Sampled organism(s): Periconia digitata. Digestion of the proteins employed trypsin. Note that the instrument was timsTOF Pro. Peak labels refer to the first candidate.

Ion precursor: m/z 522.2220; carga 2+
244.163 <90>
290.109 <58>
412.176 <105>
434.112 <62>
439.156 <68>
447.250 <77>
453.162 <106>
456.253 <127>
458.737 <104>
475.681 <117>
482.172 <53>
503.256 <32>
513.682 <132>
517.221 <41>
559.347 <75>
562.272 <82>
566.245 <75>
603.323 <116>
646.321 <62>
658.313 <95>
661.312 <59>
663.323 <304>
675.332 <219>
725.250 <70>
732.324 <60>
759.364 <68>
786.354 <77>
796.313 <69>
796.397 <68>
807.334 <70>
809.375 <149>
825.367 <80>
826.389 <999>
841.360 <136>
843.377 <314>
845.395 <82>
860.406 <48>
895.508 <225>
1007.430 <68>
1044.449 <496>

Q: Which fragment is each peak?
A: y_4 (447.25), y_5 (562.27), y_6 (663.32), y_7 (826.39), b_4 (482.17), y_7-NH3 (809.38)

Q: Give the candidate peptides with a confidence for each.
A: GC(cam)YTDSVNK
P(correct): 99%
Close rivals: none found

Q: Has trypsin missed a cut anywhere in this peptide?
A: No.

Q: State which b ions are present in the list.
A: b4.

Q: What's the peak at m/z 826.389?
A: What appears at m/z 826.389 is y_7, namely the last 7 residues (YTDSVNK), charge 1+.